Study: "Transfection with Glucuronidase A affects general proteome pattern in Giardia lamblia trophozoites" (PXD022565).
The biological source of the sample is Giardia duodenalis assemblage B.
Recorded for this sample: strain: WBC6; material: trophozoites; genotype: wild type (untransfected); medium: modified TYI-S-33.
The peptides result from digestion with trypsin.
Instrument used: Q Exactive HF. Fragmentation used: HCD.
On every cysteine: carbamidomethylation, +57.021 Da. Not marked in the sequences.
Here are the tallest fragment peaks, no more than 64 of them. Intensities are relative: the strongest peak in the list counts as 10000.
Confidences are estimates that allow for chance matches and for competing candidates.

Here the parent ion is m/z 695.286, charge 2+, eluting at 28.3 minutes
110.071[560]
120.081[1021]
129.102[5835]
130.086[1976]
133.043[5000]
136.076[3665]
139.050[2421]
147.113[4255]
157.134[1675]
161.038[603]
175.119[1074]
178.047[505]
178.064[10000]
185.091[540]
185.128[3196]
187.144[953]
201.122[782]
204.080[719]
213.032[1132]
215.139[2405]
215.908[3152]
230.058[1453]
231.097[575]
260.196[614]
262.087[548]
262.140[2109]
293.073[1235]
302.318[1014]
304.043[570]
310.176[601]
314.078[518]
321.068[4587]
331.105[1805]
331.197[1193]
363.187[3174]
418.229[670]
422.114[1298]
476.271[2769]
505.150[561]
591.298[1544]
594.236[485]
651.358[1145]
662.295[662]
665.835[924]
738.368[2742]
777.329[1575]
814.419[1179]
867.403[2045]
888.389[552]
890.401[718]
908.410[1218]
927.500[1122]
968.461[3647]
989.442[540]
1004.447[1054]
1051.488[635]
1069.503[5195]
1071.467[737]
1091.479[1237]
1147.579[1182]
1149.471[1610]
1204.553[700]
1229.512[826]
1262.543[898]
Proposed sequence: CCTTEFDLTDK [99%]
Chemical formula: C56H88N14O23S2
Calculated monoisotopic mass: 1388.5588 Da
Matched intensity: 49%
Cleavages seen: 9 of 10
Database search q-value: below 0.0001
Residues whose order the peaks leave open: none
Ion assignments:
| m/z | ion |
|---|---|
| 120.081 | imm(F) |
| 129.102 | y1-H2O |
| 130.086 | y1-NH3 |
| 133.043 | a1 |
| 147.113 | y1 |
| 187.144 | int(LT-CO) |
| 215.139 | int(LT) |
| 231.097 | int(TE) |
| 262.087 | int(CT) |
| 262.140 | y2 |
| 293.073 | a2 |
| 321.068 | b2 |
| 363.187 | y3 |
| 422.114 | b3 |
| 476.271 | y4 |
| 505.150 | b4-H2O |
| 591.298 | y5 |
| 738.368 | y6 |
| 867.403 | y7 |
| 968.461 | y8 |
| 1051.488 | y9-H2O |
| 1069.503 | y9 |